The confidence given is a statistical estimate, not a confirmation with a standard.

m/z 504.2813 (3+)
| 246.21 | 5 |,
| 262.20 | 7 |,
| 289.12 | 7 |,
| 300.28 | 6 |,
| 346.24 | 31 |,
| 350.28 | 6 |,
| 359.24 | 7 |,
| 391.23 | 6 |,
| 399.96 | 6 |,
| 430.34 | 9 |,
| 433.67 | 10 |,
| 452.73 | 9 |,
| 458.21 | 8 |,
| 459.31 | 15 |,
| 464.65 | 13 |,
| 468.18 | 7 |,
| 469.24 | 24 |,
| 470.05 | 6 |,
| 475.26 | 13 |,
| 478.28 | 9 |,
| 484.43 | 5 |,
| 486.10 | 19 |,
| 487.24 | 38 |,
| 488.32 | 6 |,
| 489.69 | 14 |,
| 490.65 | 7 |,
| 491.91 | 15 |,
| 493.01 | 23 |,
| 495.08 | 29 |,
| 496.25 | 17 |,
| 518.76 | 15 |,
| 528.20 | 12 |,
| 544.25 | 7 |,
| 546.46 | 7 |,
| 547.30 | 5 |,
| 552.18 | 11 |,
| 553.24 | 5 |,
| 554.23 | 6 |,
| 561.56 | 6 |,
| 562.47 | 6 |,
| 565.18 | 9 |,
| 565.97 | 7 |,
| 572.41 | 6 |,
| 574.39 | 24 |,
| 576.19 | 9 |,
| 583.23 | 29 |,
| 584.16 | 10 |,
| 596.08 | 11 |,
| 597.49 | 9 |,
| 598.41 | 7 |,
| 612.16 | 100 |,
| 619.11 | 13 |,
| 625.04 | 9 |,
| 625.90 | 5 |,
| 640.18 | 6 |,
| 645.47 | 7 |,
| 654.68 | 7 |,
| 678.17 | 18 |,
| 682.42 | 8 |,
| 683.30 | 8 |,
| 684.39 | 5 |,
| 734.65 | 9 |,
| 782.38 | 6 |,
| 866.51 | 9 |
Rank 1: AVANQVIAVAVEGGGR, 90%
Modifications: none
Elemental formula: C64H111N21O21
Measured neutral mass: 1509.822 Da
Peak labels: 612.16 is b13++; 346.24 is y4+; 583.23 is b6+ or b12++; 574.39 is y6+; 469.24 is b10++; 518.76 is b11++; 475.26 is y5+; 433.67 is b9++; 866.51 is b9+; 458.21 is y5-NH3+; 645.47 is y7+; 289.12 is y3+; 484.43 is b5+

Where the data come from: The sample was obtained from Lathyrus oleraceus. Proteolytic enzyme: trypsin. Fragmentation was carried out by CID, with LTQ Orbitrap as the instrument. The fragment scans are low resolution (about ±0.5 m/z).